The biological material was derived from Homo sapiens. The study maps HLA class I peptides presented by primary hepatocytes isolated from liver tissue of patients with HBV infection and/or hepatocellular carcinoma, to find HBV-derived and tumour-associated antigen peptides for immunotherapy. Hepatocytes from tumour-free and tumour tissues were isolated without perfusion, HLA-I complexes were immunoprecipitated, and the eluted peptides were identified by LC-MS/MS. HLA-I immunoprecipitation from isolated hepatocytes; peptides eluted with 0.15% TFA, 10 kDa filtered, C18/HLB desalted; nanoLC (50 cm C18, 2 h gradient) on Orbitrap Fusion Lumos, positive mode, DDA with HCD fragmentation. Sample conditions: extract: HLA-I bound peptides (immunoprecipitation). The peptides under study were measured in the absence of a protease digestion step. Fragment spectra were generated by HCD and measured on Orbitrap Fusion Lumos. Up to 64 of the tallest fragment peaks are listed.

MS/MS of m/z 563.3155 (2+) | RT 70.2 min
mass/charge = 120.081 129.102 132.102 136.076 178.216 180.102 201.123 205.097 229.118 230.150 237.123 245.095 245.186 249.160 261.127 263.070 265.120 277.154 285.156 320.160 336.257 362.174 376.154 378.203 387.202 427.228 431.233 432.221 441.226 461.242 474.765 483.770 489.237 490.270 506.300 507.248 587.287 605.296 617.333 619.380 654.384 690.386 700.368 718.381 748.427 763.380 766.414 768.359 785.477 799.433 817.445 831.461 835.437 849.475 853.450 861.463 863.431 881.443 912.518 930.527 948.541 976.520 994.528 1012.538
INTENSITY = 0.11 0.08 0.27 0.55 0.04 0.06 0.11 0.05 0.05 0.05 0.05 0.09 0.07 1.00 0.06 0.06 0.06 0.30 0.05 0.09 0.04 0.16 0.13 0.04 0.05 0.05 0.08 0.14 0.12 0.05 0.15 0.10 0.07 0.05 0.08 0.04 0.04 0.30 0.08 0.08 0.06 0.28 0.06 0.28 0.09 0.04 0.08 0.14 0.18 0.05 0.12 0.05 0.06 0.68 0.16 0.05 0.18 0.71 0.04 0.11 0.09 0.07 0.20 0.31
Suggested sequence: IYTKIM(+15.99)DLI
Match confidence: 0.99
PTMs: oxidation on M6
Elemental formula: C52H88N10O15S
Calculated mass: 1124.6151 Da
Share of listed intensity explained: 70%
Bonds covered: 8 of 8
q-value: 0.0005
From protein: Protein C-mannosyl-transferase DPY19L1 (DPY19L1, Q2PZI1)
Protein positions: 119-127
Protein's organism: Homo sapiens
Measured neutral mass: 1124.616 Da
Order not fixed by the main ion series: none
Explained peaks: y1 132.10; y2 245.19; y4 507.25; y6 748.43; y7 849.48; y8 1012.54; b2 277.15; b3 378.20; b4 506.30; b5 619.38; b6 766.41; b7 881.44; b7++ 441.23; b8 994.53; y4-H2O 489.24; y7-CH4SO 785.48; y7-H2O 831.46; y8-CH4SO 948.54; b7-CH4SO 817.45; b7-H2O 863.43; b7-H2O++ 432.22; b8-CH4SO 930.53; b8-H2O 976.52; a2 249.16; a7 853.45; internal-DL-CO 201.12; internal-DL 229.12; internal-TK 230.15; internal-YT-CO 237.12; internal-IM(+15.99) 261.13; internal-M(+15.99)D 263.07; internal-YT 265.12; internal-IM(+15.99)D 376.15; internal-TKIM(+15.99) 490.27; imm. Y 136.08